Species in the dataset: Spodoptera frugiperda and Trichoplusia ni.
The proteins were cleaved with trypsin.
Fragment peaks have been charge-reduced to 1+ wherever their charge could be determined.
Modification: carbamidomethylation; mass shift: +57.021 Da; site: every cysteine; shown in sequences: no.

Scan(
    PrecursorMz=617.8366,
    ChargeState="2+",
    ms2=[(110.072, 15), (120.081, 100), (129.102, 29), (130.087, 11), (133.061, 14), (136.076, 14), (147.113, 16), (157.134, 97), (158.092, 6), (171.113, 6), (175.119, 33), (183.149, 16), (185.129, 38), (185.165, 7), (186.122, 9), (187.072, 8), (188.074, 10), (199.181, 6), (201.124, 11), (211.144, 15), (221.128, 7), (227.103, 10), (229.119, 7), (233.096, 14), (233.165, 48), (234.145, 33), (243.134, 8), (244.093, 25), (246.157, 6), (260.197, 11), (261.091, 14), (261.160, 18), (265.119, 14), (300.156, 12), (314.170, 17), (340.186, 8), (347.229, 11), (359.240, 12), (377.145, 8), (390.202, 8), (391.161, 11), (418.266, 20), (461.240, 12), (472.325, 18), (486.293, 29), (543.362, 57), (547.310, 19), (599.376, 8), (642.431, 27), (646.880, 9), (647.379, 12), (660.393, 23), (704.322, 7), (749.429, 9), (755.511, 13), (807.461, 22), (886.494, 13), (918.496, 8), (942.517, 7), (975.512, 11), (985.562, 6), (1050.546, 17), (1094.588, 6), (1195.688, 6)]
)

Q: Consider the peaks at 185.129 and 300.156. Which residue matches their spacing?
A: The difference is 115.027, which corresponds to aspartate (D), residue mass 115.027.

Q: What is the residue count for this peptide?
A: Number of residues: 11.

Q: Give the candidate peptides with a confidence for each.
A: ALDQFLEAISK
Probability: 0.99

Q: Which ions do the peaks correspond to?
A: 120.081 -> Imm-F; 129.102 -> y1-H2O; 130.087 -> y1-NH3; 147.113 -> y1; 157.134 -> a2; 185.129 -> b2; 234.145 -> y2; 300.156 -> b3; 314.170 -> internal LEA; 347.229 -> y3; 390.202 -> internal FLE; 391.161 -> internal DQF; 418.266 -> y4; 461.240 -> internal FLEA; 547.310 -> y5; 660.393 -> y6; 807.461 -> y7; 918.496 -> y8-NH3; 1050.546 -> y9

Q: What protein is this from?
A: NFX1-type zinc finger-containing protein 1 isoform X1 (LOC118268862, A0A9R0EJV6, Spodoptera frugiperda), residues 638 to 648 (other genes whose proteins hold it: 2).

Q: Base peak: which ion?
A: The peak at m/z 120.081 is the ion Imm-F, which here means the immonium ion of phenylalanine.